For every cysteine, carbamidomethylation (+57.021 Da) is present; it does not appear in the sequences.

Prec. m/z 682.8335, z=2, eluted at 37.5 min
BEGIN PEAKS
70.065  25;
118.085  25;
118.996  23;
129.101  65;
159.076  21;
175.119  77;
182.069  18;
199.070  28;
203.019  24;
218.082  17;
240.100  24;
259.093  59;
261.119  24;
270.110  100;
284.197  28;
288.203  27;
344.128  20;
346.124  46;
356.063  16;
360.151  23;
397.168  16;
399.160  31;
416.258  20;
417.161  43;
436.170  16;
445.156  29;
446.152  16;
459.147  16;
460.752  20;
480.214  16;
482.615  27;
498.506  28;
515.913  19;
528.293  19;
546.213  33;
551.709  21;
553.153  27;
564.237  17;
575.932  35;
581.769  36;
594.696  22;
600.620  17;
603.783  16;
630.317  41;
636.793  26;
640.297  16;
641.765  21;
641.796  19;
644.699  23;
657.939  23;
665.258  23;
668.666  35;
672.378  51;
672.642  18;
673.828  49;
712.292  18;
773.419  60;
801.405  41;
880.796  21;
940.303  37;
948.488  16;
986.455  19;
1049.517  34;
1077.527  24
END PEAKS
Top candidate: unknown

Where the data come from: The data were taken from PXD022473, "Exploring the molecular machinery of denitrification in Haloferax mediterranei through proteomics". Species sampled: Haloferax mediterranei ATCC 33500. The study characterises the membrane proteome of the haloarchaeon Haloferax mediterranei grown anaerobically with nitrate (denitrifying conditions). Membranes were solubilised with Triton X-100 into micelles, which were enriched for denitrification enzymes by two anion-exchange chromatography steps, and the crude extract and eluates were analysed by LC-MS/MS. Conditions of this sample: strain: R-4 (ATCC 33500); material: membrane fraction (detergent micelles); genotype: wild type; treatment: anaerobic with 50 mM nitrate (denitrifying); time: 6 days anaerobic incubation; medium: 20% salt water with 0.5% yeast extract; extract: Triton X-100 solubilised membrane proteins; method: reversed-phase peptide LC, positive ESI QTOF, Auto MS/MS. The protease used was trypsin. Peptides were fragmented with CID.